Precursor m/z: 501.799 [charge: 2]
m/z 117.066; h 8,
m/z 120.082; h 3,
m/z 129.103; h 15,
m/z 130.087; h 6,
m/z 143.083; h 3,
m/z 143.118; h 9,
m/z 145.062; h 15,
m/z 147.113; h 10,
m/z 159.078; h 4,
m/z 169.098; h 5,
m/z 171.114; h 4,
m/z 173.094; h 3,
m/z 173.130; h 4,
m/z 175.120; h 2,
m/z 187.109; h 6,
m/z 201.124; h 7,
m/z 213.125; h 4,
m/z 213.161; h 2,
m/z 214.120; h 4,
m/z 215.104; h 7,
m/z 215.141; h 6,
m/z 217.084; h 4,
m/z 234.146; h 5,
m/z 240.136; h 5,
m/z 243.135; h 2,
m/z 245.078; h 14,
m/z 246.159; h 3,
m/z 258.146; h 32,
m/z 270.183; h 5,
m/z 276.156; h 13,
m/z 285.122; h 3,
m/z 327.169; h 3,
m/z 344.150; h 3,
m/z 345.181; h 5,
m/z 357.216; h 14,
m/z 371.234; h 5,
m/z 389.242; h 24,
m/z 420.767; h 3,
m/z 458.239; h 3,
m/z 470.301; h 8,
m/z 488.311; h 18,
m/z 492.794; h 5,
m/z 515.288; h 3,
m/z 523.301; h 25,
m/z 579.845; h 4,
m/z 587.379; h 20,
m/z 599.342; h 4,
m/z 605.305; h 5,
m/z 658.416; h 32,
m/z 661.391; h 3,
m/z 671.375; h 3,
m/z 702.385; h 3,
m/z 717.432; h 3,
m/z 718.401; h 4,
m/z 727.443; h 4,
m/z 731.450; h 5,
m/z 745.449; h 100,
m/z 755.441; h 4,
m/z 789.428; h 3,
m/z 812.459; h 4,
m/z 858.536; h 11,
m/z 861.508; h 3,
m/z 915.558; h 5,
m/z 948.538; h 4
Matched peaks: 745.449 = y7, 658.416 = y6, 258.146 = b3, 389.242 = y3, 587.379 = y5, 488.311 = y4, 129.103 = y1-H2O, 145.062 = b2, 357.216 = int(SAVV), 276.156 = y2, 858.536 = y8, 147.113 = y1, 143.118 = int(GL-CO), 470.301 = y4-H2O, 117.066 = a2, 201.124 = int(LS), 215.141 = int(LE-CO), 130.087 = y1-NH3, 240.136 = b3-H2O, 492.794 = precursor-H2O^2, 371.234 = y3-H2O, 270.183 = int(AVV), 345.181 = b4, 915.558 = y9, 171.114 = int(GL), 727.443 = b8, 173.130 = int(LS-CO), 159.078 = int(SA), 327.169 = b4-H2O, 515.288 = b6, 420.767 = y8-H2O^2, 243.135 = int(LE), 213.161 = int(VL)
Putative peptide: SGLSAVVLEK [99%]
Modified residues: none | Formula: C44H79N11O15 | Calculated mass: 1001.5757 Da | Matched intensity: 74% | Bonds covered: 9 of 9 | Source protein: Thioredoxin reductase (C3Y92_14245, A0A4P6HQA0) | Location: 281-290 | Neutral mass: 1001.583 Da | Order not shown by the fragments: none
Probable second peptide in the scan: VDELPSSIKEAVSK (3+), giving 215.104 = b2, 234.146 = y2, 344.150 = b3, 661.391 = y6, 861.508 = y8, 948.538 = y9

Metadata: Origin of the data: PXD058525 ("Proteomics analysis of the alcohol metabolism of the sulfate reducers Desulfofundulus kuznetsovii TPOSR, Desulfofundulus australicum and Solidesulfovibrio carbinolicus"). Recorded for this sample: material: cells; genotype: wild type; treatment: electron donor: methanol; dose: 20 mM; medium: sulfate basal medium with cobalt and vitamin B12; time: mid-exponential phase. Digestion was done with trypsin. Instrument: Orbitrap Exploris 480; fragmentation: HCD.